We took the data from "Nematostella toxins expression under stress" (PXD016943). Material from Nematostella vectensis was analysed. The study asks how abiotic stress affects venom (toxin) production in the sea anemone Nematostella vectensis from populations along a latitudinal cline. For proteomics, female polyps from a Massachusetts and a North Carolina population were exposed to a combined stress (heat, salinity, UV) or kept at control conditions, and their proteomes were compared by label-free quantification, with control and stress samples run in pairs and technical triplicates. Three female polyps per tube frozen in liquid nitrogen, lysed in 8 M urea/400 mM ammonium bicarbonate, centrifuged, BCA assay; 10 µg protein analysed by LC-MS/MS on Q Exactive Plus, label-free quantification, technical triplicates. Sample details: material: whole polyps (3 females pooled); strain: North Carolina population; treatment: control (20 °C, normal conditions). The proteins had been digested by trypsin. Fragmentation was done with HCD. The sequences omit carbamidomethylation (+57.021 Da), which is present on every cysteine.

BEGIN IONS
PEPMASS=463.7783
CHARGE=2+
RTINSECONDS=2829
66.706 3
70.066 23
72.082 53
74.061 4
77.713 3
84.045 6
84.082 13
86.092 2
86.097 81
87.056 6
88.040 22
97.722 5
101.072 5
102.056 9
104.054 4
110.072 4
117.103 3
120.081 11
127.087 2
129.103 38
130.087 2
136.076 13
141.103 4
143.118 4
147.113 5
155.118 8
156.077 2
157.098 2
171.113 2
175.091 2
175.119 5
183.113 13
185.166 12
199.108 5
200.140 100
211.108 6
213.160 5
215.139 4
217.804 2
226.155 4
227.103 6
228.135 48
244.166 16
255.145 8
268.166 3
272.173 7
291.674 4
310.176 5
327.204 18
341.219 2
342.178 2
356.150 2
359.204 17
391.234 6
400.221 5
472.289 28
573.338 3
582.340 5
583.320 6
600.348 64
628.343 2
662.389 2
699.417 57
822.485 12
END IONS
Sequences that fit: {"NLVQISPR": "99%"}
Modifications: none | Monoisotopic mass: 925.5345 Da | Bond coverage: 6 of 7 | Protein's organism: Nematostella vectensis | Cleavage: one end was not made by the enzyme
Labelled peaks: 70.066 immonium P, 72.082 immonium V, 84.045 immonium Q-NH3, 86.097 immonium L/I, 87.056 a1, 101.072 immonium Q, 175.119 y1, 185.166 internal LV-CO, 200.140 a2, 211.108 b2-NH3, 213.160 internal LV, 228.135 b2, 255.145 y2-NH3, 272.173 y2, 291.674 y5-H2O++, 310.176 b3-NH3, 327.204 b3, 341.219 internal LVQ, 342.178 y3-NH3, 359.204 y3, 472.289 y4, 582.340 y5-H2O, 583.320 y5-NH3, 600.348 y5, 699.417 y6